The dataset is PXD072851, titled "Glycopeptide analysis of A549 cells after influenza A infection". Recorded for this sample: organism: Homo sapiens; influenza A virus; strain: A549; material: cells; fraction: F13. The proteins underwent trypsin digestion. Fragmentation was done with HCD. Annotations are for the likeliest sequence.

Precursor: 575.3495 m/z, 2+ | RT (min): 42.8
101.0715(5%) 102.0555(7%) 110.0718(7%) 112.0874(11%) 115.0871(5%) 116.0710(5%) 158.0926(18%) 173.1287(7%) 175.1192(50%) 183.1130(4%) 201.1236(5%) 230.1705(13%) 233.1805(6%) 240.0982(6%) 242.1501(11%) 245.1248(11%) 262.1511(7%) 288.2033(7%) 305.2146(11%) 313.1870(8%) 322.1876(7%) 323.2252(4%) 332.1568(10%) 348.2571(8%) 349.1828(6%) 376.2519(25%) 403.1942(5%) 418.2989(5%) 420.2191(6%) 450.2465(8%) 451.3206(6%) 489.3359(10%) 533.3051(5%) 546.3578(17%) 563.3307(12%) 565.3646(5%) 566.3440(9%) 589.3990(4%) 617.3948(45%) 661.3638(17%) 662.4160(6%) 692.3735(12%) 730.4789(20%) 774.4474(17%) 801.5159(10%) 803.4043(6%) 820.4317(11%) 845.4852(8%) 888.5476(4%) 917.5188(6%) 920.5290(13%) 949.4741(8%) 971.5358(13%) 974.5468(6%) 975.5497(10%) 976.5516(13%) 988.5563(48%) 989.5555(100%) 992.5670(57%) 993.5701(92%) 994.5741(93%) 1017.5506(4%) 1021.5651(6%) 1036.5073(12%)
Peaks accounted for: y1 at 175.1192, y2 at 262.1511, y3 at 349.1828, y4 at 420.2191, y5 at 533.3051, y7 at 661.3638, y8 at 774.4474, b1 at 376.2519, b2 at 489.3359, b3 at 546.3578, b4 at 617.3948, b5 at 730.4789, b6 at 801.5159, b7 at 888.5476, y1-17 at 158.0926, y2-17 at 245.1248, y3-17 at 332.1568, y4-17 at 403.1942, a1 at 348.2571, a4 at 589.3990, p-18^2 at 566.3440, int IGA at 242.1501, int GALA at 313.1870, immonium R-17 at 112.0874, whole tag at 305.2146
Best candidate: (+304.21)-AIGALASSR [secure, 99%]
Modifications: a TMTpro tag on the N-terminus
Precursor error: +0.6 ppm
Cleavages seen: 8 of 8
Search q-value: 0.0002